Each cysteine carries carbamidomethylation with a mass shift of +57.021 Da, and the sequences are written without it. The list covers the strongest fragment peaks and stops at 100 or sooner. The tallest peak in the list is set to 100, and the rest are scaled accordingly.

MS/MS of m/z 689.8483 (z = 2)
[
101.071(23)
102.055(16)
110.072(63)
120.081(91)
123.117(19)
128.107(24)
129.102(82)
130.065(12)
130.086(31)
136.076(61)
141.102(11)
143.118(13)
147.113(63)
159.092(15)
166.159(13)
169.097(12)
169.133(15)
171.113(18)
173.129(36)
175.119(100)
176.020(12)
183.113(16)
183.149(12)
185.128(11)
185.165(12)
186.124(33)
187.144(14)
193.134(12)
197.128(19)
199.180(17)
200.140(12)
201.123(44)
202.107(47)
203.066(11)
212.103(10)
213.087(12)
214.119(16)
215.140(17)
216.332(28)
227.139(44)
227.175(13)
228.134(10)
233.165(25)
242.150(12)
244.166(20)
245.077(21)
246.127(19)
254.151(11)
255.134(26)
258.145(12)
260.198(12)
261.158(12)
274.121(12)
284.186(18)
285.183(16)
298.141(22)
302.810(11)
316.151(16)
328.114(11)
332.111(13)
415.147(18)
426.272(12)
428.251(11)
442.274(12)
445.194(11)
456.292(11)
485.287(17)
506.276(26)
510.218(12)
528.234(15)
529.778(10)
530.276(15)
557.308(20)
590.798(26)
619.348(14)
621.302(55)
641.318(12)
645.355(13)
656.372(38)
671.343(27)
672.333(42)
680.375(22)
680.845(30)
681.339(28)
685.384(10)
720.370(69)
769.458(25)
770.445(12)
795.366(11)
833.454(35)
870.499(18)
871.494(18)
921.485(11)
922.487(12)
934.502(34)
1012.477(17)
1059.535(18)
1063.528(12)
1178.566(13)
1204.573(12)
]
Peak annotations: immonium E = 102.055 | a2 = 173.129 | y1 = 175.119 | b2-H2O = 183.113 | b2 = 201.123 | b3-H2O = 298.141 | b3 = 316.151 | SDE internal = 332.111 | y4-CH4SO = 442.274 | b4 = 445.194 | y4 = 506.276 | b5-H2O = 528.234 | y5-CH4SO = 557.308 | y5 = 621.302 | b6-H2O = 641.318 | y6-CH4SO = 656.372 | precursor-H2O++ = 680.845 | precursor-NH3++ = 681.339 | y6 = 720.370 | y7-CH4SO = 769.458 | y7 = 833.454 | y8-CH4SO = 870.499 | y8 = 934.502 | y10 = 1178.566 | b11 = 1204.573
Sequence: LSDETLVDIM(+15.99)AR
Confidence: secure
Modified residues: oxidation on M10
Elemental formula: C57H99N15O22S
Theoretical neutral mass: 1377.6810 Da
Precursor error: +0.8 ppm
Cleavages seen: 8 of 11
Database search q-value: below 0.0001
Protein: Hexokinase HKDC1 (Hkdc1, Q91W97)
Residues: 31-42
Species: Mus musculus
Precursor neutral mass: 1377.682 Da

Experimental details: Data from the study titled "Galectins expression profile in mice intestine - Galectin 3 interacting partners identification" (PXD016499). Biological source: Mus musculus. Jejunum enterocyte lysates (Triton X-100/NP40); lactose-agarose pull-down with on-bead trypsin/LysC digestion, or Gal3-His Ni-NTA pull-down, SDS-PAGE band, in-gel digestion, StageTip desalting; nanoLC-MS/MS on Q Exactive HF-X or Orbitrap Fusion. Conditions of this sample: strain: C57BL/6; material: jejunum enterocytes. Enzymatic digestion was performed using trypsin. The fragments were produced by HCD.